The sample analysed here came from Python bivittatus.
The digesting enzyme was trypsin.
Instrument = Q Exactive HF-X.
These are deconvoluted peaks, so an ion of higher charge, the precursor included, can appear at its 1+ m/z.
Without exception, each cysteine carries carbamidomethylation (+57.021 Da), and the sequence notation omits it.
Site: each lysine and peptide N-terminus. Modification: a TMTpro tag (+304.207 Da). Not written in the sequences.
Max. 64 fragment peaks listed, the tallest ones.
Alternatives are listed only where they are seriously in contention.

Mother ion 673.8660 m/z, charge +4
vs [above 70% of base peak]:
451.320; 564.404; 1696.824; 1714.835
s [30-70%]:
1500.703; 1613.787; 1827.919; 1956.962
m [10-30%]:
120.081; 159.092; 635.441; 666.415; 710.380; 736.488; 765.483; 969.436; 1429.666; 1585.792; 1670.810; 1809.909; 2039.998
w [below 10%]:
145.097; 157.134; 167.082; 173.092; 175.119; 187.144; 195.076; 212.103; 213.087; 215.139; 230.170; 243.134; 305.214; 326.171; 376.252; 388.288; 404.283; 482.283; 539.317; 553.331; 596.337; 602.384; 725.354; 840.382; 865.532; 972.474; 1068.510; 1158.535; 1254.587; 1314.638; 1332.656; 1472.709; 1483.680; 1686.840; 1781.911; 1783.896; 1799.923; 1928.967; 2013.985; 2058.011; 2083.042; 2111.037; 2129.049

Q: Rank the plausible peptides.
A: AYGNFDADRDALTLETAIK
Conf.: confident
Alternatives: -

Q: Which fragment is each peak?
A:
y1: 451.320
y2: 564.404
y3: 635.441
y4: 736.488
y5: 865.532
b1: 376.252
b2: 539.317
b3: 596.337
b4: 710.380
b6: 972.474
b8: 1158.535
b9: 1314.638
b10: 1429.666
b11: 1500.703
b12: 1613.787
b13: 1714.835
b14: 1827.919
b15: 1956.962
b16: 2058.011
b17: 2129.049
b11-NH3: 1483.680
b13-H2O: 1696.824
b14-H2O: 1809.909
b16-H2O: 2039.998
b17-H2O: 2111.037
a11: 1472.709
a12: 1585.792
a13: 1686.840
a14: 1799.923
a15: 1928.967
int. TA-CO: 145.097
int. TA: 173.092
int. LT-CO: 187.144
int. LT: 215.139
int. LE: 243.134
imm. F: 120.081
whole tag: 305.214

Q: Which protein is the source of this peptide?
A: Annexin (ANXA2, A0A9F2WG30), residues 30 to 48.

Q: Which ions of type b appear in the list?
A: b1, b2, b3, b4, b6, b8, b9, b10, b11, b12, b13, b14, b15, b16 and b17.

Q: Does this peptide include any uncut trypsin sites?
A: Yes: after R9 (1 in all).

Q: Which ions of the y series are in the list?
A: y1, y2, y3, y4 and y5.